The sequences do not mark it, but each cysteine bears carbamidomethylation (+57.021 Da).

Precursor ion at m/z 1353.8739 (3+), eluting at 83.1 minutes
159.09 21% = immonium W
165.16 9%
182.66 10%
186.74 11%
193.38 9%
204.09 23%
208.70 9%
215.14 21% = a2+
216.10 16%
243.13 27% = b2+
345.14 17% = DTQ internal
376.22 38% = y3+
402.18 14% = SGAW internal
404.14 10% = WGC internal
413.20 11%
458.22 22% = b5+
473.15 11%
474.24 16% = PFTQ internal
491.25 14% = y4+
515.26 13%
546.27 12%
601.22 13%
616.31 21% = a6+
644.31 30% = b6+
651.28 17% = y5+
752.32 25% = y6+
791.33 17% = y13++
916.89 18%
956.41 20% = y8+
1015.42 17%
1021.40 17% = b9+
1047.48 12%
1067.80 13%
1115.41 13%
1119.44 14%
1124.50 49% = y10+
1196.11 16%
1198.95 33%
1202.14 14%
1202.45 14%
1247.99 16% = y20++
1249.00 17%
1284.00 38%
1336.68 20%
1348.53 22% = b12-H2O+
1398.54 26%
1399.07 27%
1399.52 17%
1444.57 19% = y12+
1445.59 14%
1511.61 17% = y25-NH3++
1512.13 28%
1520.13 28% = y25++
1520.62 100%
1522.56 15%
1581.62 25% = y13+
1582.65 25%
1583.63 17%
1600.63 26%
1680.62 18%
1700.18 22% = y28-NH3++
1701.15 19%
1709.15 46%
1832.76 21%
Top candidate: LQ[Deamidated]SGAWGCCPFTQAVCCEDHIHCCPAGFTCDTQK - likely, 70%; else LQSGAWGCCPFTQ[Deamidated]AVCCEDHIHCCPAGFTCDTQK - long shot, 10%
The fragments leave the site open.

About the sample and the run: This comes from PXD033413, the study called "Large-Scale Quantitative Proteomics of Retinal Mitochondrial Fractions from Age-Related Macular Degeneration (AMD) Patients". The sample derives from Homo sapiens. Sample details: material: retinal pigment epithelium, organelle-enriched fraction; clinical group: no AMD (Minnesota Grading System stage 1). The sample was digested using trypsin. Run on Orbitrap Fusion Lumos.